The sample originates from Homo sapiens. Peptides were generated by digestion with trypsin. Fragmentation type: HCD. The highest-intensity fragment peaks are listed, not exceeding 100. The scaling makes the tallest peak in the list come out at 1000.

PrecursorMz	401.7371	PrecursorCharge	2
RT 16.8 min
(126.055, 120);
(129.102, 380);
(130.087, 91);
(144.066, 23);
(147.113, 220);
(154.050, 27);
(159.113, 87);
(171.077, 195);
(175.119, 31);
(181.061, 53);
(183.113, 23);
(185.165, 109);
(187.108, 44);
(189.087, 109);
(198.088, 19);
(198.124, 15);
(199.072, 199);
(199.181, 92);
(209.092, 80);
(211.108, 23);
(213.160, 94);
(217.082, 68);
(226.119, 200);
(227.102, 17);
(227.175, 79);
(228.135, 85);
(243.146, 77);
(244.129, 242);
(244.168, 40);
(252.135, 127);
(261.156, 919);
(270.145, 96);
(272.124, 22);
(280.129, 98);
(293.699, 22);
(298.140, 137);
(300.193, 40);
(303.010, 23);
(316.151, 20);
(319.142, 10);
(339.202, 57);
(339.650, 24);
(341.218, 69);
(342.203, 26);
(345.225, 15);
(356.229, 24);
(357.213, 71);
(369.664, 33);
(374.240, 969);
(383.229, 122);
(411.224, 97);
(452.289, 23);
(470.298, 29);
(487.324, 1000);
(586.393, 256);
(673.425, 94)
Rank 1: ESVLLNK
How sure: 0.99
Modifications: none
Elemental formula: C35H63N9O12
Mass error: +0.0 ppm
Explained intensity: 79%
Backbone bonds with an ion: 6 of 6
Species: Homo sapiens
Precursor neutral mass: 801.460 Da
Peak annotations:
129.102 y1-H2O
130.087 y1-NH3
147.113 y1
159.113 SV-CO internal
185.165 VL-CO internal
187.108 SV internal
189.087 a2
199.072 b2-H2O
199.181 LL-CO internal
213.160 VL internal
217.082 b2
227.175 LL internal
228.135 LN internal
243.146 y2-H2O
244.129 y2-NH3
244.168 y4²⁺
261.156 y2
293.699 y5²⁺
298.140 b3-H2O
300.193 SVL internal
316.151 b3
341.218 LLN internal
356.229 y3-H2O
357.213 y3-NH3
374.240 y3
411.224 b4-H2O
470.298 y4-NH3
487.324 y4
586.393 y5
673.425 y6